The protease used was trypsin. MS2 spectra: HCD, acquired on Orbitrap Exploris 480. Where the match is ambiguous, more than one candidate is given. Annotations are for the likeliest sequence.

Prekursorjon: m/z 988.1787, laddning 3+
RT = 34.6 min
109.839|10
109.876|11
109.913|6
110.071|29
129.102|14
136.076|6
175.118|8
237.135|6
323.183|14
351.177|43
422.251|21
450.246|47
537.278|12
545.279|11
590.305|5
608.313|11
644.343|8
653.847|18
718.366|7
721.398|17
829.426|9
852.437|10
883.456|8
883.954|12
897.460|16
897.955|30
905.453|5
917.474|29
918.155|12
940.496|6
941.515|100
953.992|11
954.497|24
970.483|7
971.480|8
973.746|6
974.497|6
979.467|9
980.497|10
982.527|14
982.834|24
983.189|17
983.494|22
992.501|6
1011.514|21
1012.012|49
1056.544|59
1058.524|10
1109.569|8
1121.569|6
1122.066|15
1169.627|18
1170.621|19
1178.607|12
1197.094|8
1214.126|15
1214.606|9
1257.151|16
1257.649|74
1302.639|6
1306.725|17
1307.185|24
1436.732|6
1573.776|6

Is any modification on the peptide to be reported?
None.

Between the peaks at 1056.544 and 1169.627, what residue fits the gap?
Measured gap 113.083 versus residue mass 113.084: a match to leucine or isoleucine (L/I).

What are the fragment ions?
110.071	immonium H
136.076	immonium Y
175.118	y1
237.135	int(VH)
323.183	a4
351.177	b4
422.251	a5
450.246	b5
537.278	b6
545.279	y5
590.305	b7-H2O
608.313	b7
644.343	y6
653.847	y12^2
718.366	y13^2
721.398	b8
852.437	b9
883.456	y16-NH3^2
883.954	y16-NH3^2 iso1
897.460	b17^2
897.955	b17^2 iso1
941.515	y9
953.992	b18^2
954.497	b18^2 iso1
983.494	y18-NH3^2
1011.514	b19^2
1012.012	b19^2 iso1
1056.544	y10
1109.569	b11
1121.569	y20^2
1169.627	y11
1170.621	y11 iso1
1257.151	y23^2

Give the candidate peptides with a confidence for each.
* GGVHVSAIMKEAALYEHIDPSLVGNAQR [0.99]

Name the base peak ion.
Peak at m/z 941.515, assigned y9: the last 9 residues (PSLVGNAQR), charge 1+.

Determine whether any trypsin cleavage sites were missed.
Total missed: 1 (after K10).

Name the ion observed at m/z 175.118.
At m/z 175.118 the ion is y1, which denotes the last residue (R), charge 1+.

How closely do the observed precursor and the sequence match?
The calculated m/z is 988.1783, so the error is +0.4 ppm.